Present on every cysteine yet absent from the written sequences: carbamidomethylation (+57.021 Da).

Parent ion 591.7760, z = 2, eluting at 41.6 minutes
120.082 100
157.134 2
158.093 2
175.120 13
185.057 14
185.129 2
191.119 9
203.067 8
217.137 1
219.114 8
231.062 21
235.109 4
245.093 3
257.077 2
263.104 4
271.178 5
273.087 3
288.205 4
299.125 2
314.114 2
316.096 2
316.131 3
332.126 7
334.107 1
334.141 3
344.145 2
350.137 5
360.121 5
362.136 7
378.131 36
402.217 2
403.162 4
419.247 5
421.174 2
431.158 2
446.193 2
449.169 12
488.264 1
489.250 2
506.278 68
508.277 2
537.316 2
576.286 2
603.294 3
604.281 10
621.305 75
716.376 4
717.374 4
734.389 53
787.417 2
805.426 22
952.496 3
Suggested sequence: DDFALN[Deamidated]SMLR
Match probability: 0.99
Elemental formula: C50H79N13O18S; Calculated monoisotopic mass: 1181.5387 Da; Error: -1.0 ppm; From protein: Probable splicing factor YJU2B (YJU2B, P13994); Position in protein: 178-187; Protein's organism: Homo sapiens; Measured neutral mass: 1181.537 Da; Residues whose order the peaks leave open: none
Ions assigned: imm F (120.082), internal-AL-CO (157.134), y1-NH3 (158.093), y1 (175.120), internal-AL (185.129), internal-FA-CO (191.119), a2 (203.067), internal-FA (219.114), b2 (231.062), internal-DF-CO (235.109), internal-DF (263.104), y2-NH3 (271.178), y2 (288.205), internal-N[Deamidated]SM-H2O (316.096), internal-N[Deamidated]SM (334.107), internal-DFA (334.141), a3 (350.137), b3-H2O (360.121), b3 (378.131), y3-NH3 (402.217), y3 (419.247), a4 (421.174), b4-H2O (431.158), b4 (449.169), y4-H2O (488.264), y4-NH3 (489.250), y4 (506.278), y5-H2O (603.294), y5-NH3 (604.281), y5 (621.305), y6-H2O (716.376), y6 (734.389), y7-H2O (787.417), y7 (805.426), y8 (952.496)

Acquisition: Organism of origin: Homo sapiens. Proteins were cut into peptides with trypsin. Fragmentation was done with HCD.